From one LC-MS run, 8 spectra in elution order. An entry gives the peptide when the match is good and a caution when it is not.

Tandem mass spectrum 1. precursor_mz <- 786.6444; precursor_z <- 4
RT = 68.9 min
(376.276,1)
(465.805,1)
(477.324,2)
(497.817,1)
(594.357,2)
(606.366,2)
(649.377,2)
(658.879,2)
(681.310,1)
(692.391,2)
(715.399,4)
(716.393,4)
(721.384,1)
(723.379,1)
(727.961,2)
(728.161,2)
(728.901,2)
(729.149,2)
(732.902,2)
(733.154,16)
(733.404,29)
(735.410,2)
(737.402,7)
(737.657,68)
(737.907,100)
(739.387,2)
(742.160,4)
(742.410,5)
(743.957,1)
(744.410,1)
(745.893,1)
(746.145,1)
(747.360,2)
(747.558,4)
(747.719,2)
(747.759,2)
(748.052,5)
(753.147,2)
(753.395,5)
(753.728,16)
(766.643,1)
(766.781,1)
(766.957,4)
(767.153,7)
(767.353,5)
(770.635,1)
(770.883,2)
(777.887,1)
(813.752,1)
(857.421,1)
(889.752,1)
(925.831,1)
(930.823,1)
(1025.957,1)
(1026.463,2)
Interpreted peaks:
m/z 376.276: y1 +K[TMT6plex]
m/z 477.324: y2 +T
m/z 606.366: y3 +E
m/z 735.410: y4 +E
m/z 465.805: b4++
m/z 594.357: b6++ +QE
m/z 658.879: b7++ +E
m/z 744.410: b9++ +NG
m/z 649.377: b11+++ +TK[TMT6plex]
m/z 692.391: b12+++ +E
m/z 748.052: b13+++ +S[Phospho]
m/z 889.752: b16+++ +S[Phospho]EE
Peptide call: [TMT6plex]-K[TMT6plex]LTEQEENGTK[TMT6plex]ES[Phospho]S[Phospho]EETK[TMT6plex], probability 55%; else [TMT6plex]-K[TMT6plex]LTEQEENGT[Phospho]K[TMT6plex]ESS[Phospho]EETK[TMT6plex], probability 20%; else [TMT6plex]-K[TMT6plex]LTEQEENGT[Phospho]K[TMT6plex]ES[Phospho]SEETK[TMT6plex], probability 15%
The fragments leave the site open.

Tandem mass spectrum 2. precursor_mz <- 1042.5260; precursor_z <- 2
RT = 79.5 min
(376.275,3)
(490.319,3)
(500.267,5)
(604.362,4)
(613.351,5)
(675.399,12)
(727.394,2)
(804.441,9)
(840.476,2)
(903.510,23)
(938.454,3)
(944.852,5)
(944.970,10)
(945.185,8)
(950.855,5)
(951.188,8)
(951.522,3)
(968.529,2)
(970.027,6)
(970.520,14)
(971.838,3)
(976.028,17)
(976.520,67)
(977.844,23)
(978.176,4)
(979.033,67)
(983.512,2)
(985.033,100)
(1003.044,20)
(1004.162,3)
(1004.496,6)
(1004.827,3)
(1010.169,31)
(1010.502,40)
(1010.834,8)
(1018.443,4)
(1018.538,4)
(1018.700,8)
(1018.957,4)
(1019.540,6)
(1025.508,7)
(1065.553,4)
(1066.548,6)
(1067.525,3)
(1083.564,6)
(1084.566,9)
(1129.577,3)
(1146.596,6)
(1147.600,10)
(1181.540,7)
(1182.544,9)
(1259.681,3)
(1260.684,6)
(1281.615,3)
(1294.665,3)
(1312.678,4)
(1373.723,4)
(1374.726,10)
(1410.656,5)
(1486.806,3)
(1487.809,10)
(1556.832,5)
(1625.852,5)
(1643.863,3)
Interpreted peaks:
m/z 376.275: y1 +K[TMT6plex]
m/z 490.319: y2 +N
m/z 604.362: y3 +N
m/z 675.399: y4 +A
m/z 804.441: y5 +E
m/z 903.510: y6 +V
m/z 1018.538: y7 +D
m/z 1146.596: y8 +Q
m/z 1259.681: y9 +I
m/z 1373.723: y10 +N
m/z 1486.806: y11 +L
m/z 938.454: b6
m/z 1181.540: b8 +QD
m/z 1129.577: y8-NH3
m/z 500.267: b3-H3PO4
m/z 613.351: b4-H3PO4
m/z 727.394: b5-H3PO4
m/z 840.476: b6-H3PO4
m/z 968.529: b7-H3PO4
m/z 1083.564: b8-H3PO4
m/z 1182.544: b8 iso1
Peptide call: [TMT6plex]-NSS[Phospho]LNIQDVEANNK[TMT6plex], probability 55%; else [TMT6plex]-NS[Phospho]SLNIQDVEANNK[TMT6plex], probability 45%
The fragments leave the site open.
From protein: Uncharacterized protein (PF3D7_1464500, Q8IKJ2)
Protein positions: 1990-2003
Organism: Plasmodium falciparum

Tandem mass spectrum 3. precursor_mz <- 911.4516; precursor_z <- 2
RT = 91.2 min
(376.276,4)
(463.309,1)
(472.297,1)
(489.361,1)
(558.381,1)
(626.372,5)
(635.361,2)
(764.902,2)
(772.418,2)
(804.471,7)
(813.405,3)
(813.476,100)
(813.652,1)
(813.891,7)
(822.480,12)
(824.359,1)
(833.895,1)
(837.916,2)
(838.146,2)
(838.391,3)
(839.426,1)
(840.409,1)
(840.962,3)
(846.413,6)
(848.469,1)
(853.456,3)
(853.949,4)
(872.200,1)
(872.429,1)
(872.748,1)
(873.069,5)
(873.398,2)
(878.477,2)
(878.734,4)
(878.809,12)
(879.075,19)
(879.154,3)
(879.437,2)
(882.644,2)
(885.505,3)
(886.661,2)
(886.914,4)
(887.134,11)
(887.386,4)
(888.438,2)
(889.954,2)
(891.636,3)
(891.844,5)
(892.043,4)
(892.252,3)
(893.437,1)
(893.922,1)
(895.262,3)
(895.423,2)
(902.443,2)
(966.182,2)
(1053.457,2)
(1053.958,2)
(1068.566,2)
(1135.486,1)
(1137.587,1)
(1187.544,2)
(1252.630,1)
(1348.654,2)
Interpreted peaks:
m/z 376.276: y1 +K[TMT6plex]
m/z 489.361: y2 +L
m/z 1187.544: y7
m/z 472.297: b2 +[TMT6plex]-EL
m/z 635.361: b3 +Y
m/z 772.418: b4 +H
m/z 885.505: b5 +I
m/z 558.381: y3-H3PO4
m/z 839.426: y5-H3PO4
m/z 1252.630: y8-H3PO4
m/z 1068.566: b7-H3PO4
m/z 1348.654: b9-H3PO4
m/z 902.443: prec-H2O++
Peptide call: [TMT6plex]-ELYHINS[Phospho]S[Phospho]LK[TMT6plex], probability 90%
PTMs: a TMT 6/10/11-plex tag on the N-terminus, phosphorylation on S7, phosphorylation on S8 and a TMT 6/10/11-plex tag on K10
Formula: C70[13C]8H128N16[15N]2O27P2
Calculated mass: 1820.8881 Da
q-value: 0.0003
From protein: HRDC domain-containing protein (PF3D7_1417100, Q8ILS5)
Protein positions: 160-169
Organism: Plasmodium falciparum

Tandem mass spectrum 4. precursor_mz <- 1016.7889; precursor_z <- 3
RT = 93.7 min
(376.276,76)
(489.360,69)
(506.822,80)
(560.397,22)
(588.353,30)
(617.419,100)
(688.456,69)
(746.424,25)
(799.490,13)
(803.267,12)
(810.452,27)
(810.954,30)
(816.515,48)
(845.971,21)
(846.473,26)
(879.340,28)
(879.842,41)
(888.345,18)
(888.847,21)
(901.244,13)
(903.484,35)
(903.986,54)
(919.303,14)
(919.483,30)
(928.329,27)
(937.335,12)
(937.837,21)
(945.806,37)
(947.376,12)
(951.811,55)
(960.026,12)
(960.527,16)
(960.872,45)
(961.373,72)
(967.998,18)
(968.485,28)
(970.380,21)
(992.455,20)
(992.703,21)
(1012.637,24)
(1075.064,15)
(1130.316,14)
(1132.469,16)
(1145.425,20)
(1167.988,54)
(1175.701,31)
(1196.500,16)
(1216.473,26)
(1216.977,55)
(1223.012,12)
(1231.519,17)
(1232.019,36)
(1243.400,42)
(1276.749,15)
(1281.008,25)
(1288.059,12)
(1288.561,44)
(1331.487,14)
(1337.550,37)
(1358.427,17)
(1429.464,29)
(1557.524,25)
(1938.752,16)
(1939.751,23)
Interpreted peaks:
m/z 376.276: y1 +K[TMT6plex]
m/z 489.360: y2 +I
m/z 560.397: y3 +A
m/z 617.419: y4 +G
m/z 688.456: y5 +A
m/z 816.515: y6 +Q
m/z 1012.637: y8 +PV
m/z 506.822: y8++
m/z 1175.701: y9 +Y
m/z 588.353: y9++
m/z 1276.749: y10 +T
m/z 746.424: y12++ +SQ
m/z 810.452: y14++ +GA
m/z 845.971: y15++ +A
m/z 903.484: y16++ +D
m/z 960.026: y17++ +I
m/z 901.244: b6
m/z 1130.316: b8 +DN
m/z 1243.400: b9 +I
m/z 1358.427: b10 +D
m/z 1429.464: b11 +A
m/z 1557.524: b13 +GA
m/z 937.335: b16++ +SQT
m/z 1216.473: b21++
m/z 799.490: y6-NH3
m/z 803.267: b6-H3PO4
m/z 1145.425: b9-H3PO4
m/z 1331.487: b11-H3PO4
m/z 888.345: b16-H3PO4++
m/z 928.329: b16-H2O++
m/z 1938.752: b17-H3PO4
m/z 1231.519: b23-H3PO4++
m/z 1288.059: b24-H3PO4++
m/z 810.954: y14++ iso1
m/z 846.473: y15++ iso1
m/z 888.847: b16-H3PO4++ iso1
m/z 903.986: y16++ iso1
m/z 937.837: b16++ iso1
m/z 960.527: y17++ iso1
m/z 1216.977: b21++ iso1
m/z 1232.019: b23-H3PO4++ iso1
m/z 1939.751: b17-H3PO4 iso1
Peptide call: [Acetyl]-S[Phospho]DHEM[Oxidation]YDNIDAGASQTYPVQAGAIK[TMT6plex], probability 98%
PTMs: acetylation on the N-terminus, phosphorylation on S1, oxidation on M5 and a TMT 6/10/11-plex tag on K25
Formula: C124[13C]4H196N32[15N]O49PS
Calculated mass: 3047.3423 Da
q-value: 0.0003
From protein: Eukaryotic translation initiation factor 5A (PF3D7_1204300, Q8I603)
Protein positions: 2-26
Organism: Plasmodium falciparum

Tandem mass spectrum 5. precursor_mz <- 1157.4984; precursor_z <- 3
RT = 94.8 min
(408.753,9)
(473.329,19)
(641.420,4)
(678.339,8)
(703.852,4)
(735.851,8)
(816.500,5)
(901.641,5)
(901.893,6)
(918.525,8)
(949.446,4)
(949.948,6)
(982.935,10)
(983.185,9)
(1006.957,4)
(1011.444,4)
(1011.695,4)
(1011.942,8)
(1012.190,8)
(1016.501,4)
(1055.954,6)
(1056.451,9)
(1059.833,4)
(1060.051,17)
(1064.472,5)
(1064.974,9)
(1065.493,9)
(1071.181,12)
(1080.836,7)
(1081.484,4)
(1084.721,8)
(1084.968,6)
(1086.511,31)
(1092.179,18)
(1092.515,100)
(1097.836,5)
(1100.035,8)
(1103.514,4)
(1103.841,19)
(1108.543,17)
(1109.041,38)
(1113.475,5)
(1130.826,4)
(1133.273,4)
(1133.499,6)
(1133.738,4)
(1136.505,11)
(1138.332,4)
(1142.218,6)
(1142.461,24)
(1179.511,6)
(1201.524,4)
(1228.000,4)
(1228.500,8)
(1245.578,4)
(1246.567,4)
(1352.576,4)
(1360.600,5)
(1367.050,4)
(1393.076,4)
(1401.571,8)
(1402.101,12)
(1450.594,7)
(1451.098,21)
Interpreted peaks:
m/z 473.329: y2 +PK[TMT6plex]
m/z 1016.501: y6
m/z 1245.578: y8 +ND
m/z 1360.600: y9 +D
m/z 816.500: b3 +[TMT6plex]-K[TMT6plex]ND
m/z 408.753: b3++
m/z 678.339: b7++
m/z 735.851: b8++ +D
m/z 1055.954: b13++
m/z 1228.000: b16++ +DND
m/z 641.420: y4-H3PO4
m/z 918.525: y6-H3PO4
m/z 949.446: b12-H3PO4++
m/z 1006.957: b13-H3PO4++
m/z 1064.472: b14-H3PO4++
m/z 1450.594: b20-H3PO4++
m/z 949.948: b12-H3PO4++ iso1
m/z 1056.451: b13++ iso1
m/z 1064.974: b14-H3PO4++ iso1
m/z 1228.500: b16++ iso1
m/z 1451.098: b20-H3PO4++ iso1
Peptide call: [TMT6plex]-K[TMT6plex]NDNYM[Oxidation]DDNMS[Phospho]IDDNDNYS[Phospho]VPK[TMT6plex], probability 90%
PTMs: a TMT 6/10/11-plex tag on the N-terminus, a TMT 6/10/11-plex tag on K1, oxidation on M6, phosphorylation on S11, phosphorylation on S19 and a TMT 6/10/11-plex tag on K22
Formula: C130[13C]12H221N32[15N]3O57P2S2
Calculated mass: 3469.4701 Da
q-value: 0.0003
From protein: RNA-binding protein, putative (PF3D7_0605100, C6KSP9)
Protein positions: 344-365
Organism: Plasmodium falciparum

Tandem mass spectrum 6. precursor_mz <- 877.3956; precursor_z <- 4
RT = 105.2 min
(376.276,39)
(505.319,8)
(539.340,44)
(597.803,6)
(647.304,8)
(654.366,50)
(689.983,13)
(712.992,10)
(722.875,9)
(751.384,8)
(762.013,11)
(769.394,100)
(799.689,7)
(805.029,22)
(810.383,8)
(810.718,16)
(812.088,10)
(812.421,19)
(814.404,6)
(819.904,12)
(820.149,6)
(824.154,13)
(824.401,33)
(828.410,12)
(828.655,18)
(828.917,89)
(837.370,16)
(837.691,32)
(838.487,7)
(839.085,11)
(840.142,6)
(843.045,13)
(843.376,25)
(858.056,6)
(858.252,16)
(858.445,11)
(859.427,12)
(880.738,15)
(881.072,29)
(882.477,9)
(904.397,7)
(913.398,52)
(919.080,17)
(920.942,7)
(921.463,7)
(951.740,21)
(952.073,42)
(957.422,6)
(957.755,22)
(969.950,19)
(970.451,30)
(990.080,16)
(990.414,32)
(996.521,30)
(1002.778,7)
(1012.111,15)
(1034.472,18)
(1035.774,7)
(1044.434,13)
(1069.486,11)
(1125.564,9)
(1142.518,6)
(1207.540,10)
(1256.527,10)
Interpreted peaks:
m/z 376.276: y1 +K[TMT6plex]
m/z 539.340: y2 +Y
m/z 654.366: y3 +D
m/z 769.394: y4 +D
m/z 882.477: y5 +L
m/z 996.521: y6 +N
m/z 1125.564: y7 +E
m/z 597.803: b8++
m/z 722.875: b10++ +IH
m/z 969.950: b14++
m/z 1034.472: b15++ +E
m/z 689.983: b15+++
m/z 837.691: b18+++ +S[Phospho]FE
m/z 913.398: b20+++ +NL
m/z 951.740: b21+++ +D
m/z 990.080: b22+++ +D
m/z 1044.434: b23+++ +Y
m/z 751.384: y4-H2O
m/z 814.404: b12-H3PO4++
m/z 1142.518: b17-H3PO4++
m/z 952.073: b21+++ iso1
m/z 970.451: b14++ iso1
m/z 990.414: b22+++ iso1
Peptide call: [TMT6plex]-DINNIHEEIHS[Phospho]NNVES[Phospho]FENLDDYK[TMT6plex], probability 99%
PTMs: a TMT 6/10/11-plex tag on the N-terminus, phosphorylation on S11, phosphorylation on S16 and a TMT 6/10/11-plex tag on K24
Formula: C139[13C]8H224N36[15N]2O57P2
Calculated mass: 3505.5482 Da
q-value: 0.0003
From protein: SANT domain-containing protein (PF3D7_1225200, Q8I5G5)
Protein positions: 118-141
Organism: Plasmodium falciparum

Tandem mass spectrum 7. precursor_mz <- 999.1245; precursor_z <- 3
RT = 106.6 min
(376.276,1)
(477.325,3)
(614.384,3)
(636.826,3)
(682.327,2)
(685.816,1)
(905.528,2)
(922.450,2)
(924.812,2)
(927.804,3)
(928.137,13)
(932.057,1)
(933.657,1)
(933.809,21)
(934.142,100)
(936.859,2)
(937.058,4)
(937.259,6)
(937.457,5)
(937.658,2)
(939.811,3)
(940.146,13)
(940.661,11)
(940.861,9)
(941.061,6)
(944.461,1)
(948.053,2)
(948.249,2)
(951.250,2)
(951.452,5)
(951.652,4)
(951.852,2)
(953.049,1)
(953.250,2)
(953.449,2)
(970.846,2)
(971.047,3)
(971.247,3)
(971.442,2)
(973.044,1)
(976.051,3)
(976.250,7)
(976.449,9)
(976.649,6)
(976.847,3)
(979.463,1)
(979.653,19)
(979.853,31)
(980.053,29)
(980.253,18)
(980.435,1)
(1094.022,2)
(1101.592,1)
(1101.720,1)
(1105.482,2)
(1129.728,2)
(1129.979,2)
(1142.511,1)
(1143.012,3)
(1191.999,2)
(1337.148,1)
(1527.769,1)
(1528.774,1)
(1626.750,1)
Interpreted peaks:
m/z 376.276: y1 +K[TMT6plex]
m/z 685.816: y8++
m/z 614.384: b3 +[TMT6plex]-RLD
m/z 1101.592: b7
m/z 636.826: y8-H3PO4++
m/z 1142.511: y16-H3PO4++
m/z 682.327: b9-H2O++
m/z 1527.769: b11-H3PO4
m/z 1143.012: y16-H3PO4++ iso1
m/z 1528.774: b11-H3PO4 iso1
Peptide call: [TMT6plex]-RLDMLNES[Phospho]LEDTES[Phospho]YYDRK[TMT6plex], probability 45%; else [TMT6plex]-RLDMLNES[Phospho]LEDT[Phospho]ESYYDRK[TMT6plex], probability 15%
The fragments leave the site open.

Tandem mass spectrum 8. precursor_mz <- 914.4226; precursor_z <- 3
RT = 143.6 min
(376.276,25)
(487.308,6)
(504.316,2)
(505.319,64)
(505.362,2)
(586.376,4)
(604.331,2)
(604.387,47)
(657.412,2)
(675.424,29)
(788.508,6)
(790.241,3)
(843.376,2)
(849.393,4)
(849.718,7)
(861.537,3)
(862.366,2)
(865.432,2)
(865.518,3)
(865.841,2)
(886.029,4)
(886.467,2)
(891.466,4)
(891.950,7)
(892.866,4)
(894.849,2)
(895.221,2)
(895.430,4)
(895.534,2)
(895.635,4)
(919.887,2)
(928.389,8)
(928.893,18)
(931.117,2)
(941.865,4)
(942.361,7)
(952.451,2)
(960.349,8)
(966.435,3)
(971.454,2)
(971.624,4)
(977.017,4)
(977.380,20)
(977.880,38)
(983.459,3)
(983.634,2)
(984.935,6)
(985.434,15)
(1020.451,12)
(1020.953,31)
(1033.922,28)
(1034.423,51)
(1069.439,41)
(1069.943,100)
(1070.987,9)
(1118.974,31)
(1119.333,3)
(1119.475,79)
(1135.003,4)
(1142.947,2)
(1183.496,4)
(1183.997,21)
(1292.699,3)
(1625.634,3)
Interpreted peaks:
m/z 376.276: y1 +K[TMT6plex]
m/z 505.319: y2 +E
m/z 604.387: y3 +V
m/z 675.424: y4 +A
m/z 788.508: y5 +L
m/z 891.466: y13++
m/z 790.241: b6
m/z 960.349: b8 +GI
m/z 941.865: b15++
m/z 977.380: b16++ +A
m/z 1033.922: b17++ +L
m/z 1069.439: b18++ +A
m/z 1118.974: b19++ +V
m/z 1183.496: b20++ +E
m/z 487.308: y2-H2O
m/z 586.376: y3-H2O
m/z 657.412: y4-H2O
m/z 862.366: b8-H3PO4
m/z 892.866: b15-H3PO4++
m/z 928.389: b16-H3PO4++
m/z 984.935: b17-H3PO4++
m/z 1020.451: b18-H3PO4++
m/z 928.893: b16-H3PO4++ iso1
m/z 942.361: b15++ iso1
m/z 977.880: b16++ iso1
m/z 1034.423: b17++ iso1
m/z 1069.943: b18++ iso1
m/z 1119.475: b19++ iso1
Peptide call: [Acetyl]-S[Phospho]S[Phospho]ATQLGISEREYEEALAVEK[TMT6plex], probability 40%; else [Acetyl]-S[Phospho]SAT[Phospho]QLGISEREYEEALAVEK[TMT6plex], probability 35%; else [Acetyl]-SS[Phospho]AT[Phospho]QLGISEREYEEALAVEK[TMT6plex], probability 15%
The fragments leave the site open.
From protein: Uncharacterized protein (PF3D7_0813000, A0A5K1K7Z9)
Protein positions: 2-22
Organism: Plasmodium falciparum

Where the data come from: The sample was obtained from Plasmodium falciparum 3D7. The study examines the role of the calcium-dependent phosphatase PP7 in asexual blood-stage Plasmodium falciparum using a rapamycin-inducible DiCre gene disruption line. Schizonts from vehicle (DMSO) and rapamycin-treated PP7-HA:loxP parasites (five replicates each) were pooled into one TMT10plex set for phosphoproteomics, so each run mixes both conditions. Saponin-lysed schizont pellets, urea lysis, LysC/trypsin digestion, TMT10plex labelling and pooling, SMOAC (TiO2 then Fe-NTA) phosphopeptide enrichment, basic reversed-phase fractionation; Orbitrap Eclipse with HCD MS2 or SPS-MS3 acquisition. The sample: strain: 3D7 DiCre PP7-HA:loxP; material: schizonts (saponin-lysed parasite pellet); medium: RPMI 1640 with Albumax II in human erythrocytes; extract: SMOAC phosphopeptide enrichment, basic reversed-phase fractionation; tmt channels: vehicle (DMSO) vs rapamycin-induced PP7 disruption, 5 each; fraction: fraction 4. Digestion was done with trypsin. Instrument: Orbitrap Eclipse (fragmentation by CID).